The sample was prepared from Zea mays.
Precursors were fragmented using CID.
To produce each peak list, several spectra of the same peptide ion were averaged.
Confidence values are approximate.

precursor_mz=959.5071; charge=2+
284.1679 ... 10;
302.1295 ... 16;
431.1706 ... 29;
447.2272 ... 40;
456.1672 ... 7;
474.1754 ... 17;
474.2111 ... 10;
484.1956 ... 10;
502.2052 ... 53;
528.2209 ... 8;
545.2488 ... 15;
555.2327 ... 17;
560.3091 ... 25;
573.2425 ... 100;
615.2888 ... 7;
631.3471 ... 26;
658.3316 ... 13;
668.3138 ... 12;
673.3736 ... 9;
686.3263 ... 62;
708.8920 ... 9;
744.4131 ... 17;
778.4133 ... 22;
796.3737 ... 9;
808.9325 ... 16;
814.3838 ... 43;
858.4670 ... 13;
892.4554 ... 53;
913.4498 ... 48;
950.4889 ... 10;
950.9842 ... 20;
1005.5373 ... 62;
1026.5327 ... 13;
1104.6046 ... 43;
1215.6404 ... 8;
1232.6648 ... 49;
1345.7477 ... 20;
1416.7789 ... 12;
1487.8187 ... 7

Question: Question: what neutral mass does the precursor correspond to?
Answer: A neutral mass of 1917.000 Da follows from (m/z − 1.00728) × 2.

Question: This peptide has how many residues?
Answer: Peptide length = 17 residues.

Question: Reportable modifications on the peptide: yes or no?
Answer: No, nothing to report.

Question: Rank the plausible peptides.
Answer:
- SDVEAALQVLNFAIYHK 99%

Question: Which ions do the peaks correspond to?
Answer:
b6 573.2425
b7 686.3263
y8 1005.5373
b5 502.2052
y7 892.4554
y10 1232.6648
b9 913.4498
y9 1104.6046
b8 814.3838
y3 447.2272
b4 431.1706
y5 631.3471
y4 560.3091
y6 778.4133
y11 1345.7477
precursor-NH3 2+ 950.9842
y13 2+ 744.4131
b6-H2O 555.2327
b3 302.1295
y14 2+ 808.9325
a6 545.2488
a7 658.3316
b10 1026.5327
y15 2+ 858.4670
b7-H2O 668.3138
y12 1416.7789
y2 284.1679
a5 474.2111
b5-H2O 484.1956
precursor-H2O 2+ 950.4889
y12 2+ 708.8920
y11 2+ 673.3736
b8-H2O 796.3737
y10-NH3 1215.6404
y13 1487.8187

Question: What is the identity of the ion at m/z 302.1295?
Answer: The signal at m/z 302.1295 is annotated b3: the first 3 residues (SDV), charge 1+.